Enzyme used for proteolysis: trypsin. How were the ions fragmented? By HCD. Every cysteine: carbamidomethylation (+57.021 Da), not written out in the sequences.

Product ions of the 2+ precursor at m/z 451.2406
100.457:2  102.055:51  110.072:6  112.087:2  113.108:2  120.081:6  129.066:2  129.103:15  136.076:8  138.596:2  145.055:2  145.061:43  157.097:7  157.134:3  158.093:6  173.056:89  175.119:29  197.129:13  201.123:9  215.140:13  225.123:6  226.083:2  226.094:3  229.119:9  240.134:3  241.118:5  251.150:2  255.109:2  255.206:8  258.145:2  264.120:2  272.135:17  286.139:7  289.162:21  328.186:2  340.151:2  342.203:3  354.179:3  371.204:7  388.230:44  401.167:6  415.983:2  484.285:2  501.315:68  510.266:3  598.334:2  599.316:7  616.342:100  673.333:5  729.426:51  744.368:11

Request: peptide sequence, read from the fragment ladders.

The neutral mass calculated from the precursor m/z 451.2406 and charge 2+ is 900.467 Da.

y series, reading in from the C-terminus, initial value water plus a proton (19.018):
y1 175.119: +156.101 = R
y2 289.162: +114.043 = N
y3 388.230: +99.068 = V
y4 501.315: +113.085 = L/I
y5 616.342: +115.027 = D
y6 729.426: +113.084 = L/I
Delta mass, final y ion to intact peptide (MH+): 172.05 = tentatively D + G, order unknown

b ions: N-terminus first, starting mass one proton (1.007):
b(n) 173.056: +172.049 = tentatively D + G, order unknown
b(n) 286.139: +113.083 = L/I
b(n) 401.167: +115.028 = D

Together the steps give [172.049]LDLVNR, with each open stretch written as its mass. I and L are not distinguished.

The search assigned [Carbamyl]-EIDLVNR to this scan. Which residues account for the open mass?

Gap 172.049 -> [Carbamyl]-E (172.048)
Peptide mass: 900.466 Da (calculated).

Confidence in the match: 0.90
Fragment assignments:
mz,ion
616.342,y5+
173.056,b1+
501.315,y4+
729.426,y6+
102.055,immonium E
388.230,y3+
145.061,a1+
175.119,y1+
289.162,y2+
272.135,y2-NH3+
229.119,ID internal
201.123,ID-CO internal
286.139,b2+
599.316,y5-NH3+
371.204,y3-NH3+
401.167,b3+
158.093,y1-NH3+
342.203,IDL internal
328.186,DLV internal
112.087,immonium R-NH3
258.145,a2+
598.334,y5-H2O+
484.285,y4-NH3+